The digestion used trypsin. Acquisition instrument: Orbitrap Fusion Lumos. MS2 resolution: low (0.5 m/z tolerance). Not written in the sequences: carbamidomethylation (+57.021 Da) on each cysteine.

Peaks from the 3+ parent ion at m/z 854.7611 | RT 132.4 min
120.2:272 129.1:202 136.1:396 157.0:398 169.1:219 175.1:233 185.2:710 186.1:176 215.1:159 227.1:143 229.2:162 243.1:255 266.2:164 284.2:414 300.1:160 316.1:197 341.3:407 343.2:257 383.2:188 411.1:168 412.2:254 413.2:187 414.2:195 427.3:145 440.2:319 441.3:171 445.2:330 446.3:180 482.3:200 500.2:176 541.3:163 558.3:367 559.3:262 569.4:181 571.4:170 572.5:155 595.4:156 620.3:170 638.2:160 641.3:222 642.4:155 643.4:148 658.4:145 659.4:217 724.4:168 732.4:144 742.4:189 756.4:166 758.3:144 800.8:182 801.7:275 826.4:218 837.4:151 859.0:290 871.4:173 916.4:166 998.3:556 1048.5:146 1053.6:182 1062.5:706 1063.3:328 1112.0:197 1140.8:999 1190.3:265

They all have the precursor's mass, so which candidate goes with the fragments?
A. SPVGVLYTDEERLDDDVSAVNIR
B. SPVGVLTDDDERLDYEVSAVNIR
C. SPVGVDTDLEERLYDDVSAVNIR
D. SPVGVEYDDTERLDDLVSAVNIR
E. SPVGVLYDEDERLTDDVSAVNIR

Best fit: D
Ion types: b and y; matched: 11 for A, 12 for B, 10 for C, 16 for D and 11 for E.

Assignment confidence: 0.99
Peak identities:
136.1 → immonium Y
157.0 → a_2+ or y_1-H2O+
175.1 → y_1+
185.2 → b_2+
266.2 → b_3-H2O+
284.2 → b_3+
341.3 → b_4+
440.2 → b_5+
569.4 → b_6+
659.4 → y_6+
732.4 → b_7+
758.3 → y_7+
800.8 → y_14++
837.4 → b_15-H2O++
871.4 → y_8+
916.4 → y_16++
1062.5 → y_18++
1112.0 → y_19++